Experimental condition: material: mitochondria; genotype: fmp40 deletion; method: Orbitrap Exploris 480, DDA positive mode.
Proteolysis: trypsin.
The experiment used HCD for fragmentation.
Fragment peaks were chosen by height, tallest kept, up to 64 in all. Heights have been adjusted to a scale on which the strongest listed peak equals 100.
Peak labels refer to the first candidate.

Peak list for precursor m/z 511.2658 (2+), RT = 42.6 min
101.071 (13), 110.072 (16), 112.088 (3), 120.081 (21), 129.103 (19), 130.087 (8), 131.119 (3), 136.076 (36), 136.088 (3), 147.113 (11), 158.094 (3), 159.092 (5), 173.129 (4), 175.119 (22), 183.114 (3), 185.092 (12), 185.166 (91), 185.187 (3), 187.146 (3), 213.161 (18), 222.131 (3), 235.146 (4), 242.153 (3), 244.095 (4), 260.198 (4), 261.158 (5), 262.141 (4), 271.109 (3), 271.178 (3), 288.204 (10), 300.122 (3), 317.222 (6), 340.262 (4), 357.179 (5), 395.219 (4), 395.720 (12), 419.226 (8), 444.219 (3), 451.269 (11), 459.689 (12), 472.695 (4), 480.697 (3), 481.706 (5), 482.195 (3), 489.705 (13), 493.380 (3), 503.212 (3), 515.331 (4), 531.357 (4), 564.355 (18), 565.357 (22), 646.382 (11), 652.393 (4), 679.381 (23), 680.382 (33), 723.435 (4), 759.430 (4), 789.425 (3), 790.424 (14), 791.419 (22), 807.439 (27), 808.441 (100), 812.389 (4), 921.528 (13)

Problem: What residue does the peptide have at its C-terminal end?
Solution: Lysine, K.

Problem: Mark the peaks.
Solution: y1+ = 147.11; y2+ = 260.20; y3+ = 317.22; y5+ = 531.36; y6+ = 646.38; y1-H2O+ = 129.10; y1-NH3+ = 130.09; y7-H2O+ = 791.42; a2+ = 185.09; immonium Y = 136.08

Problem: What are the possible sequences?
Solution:
  DPYDTLGLK 98%

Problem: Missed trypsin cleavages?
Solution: Count: 0.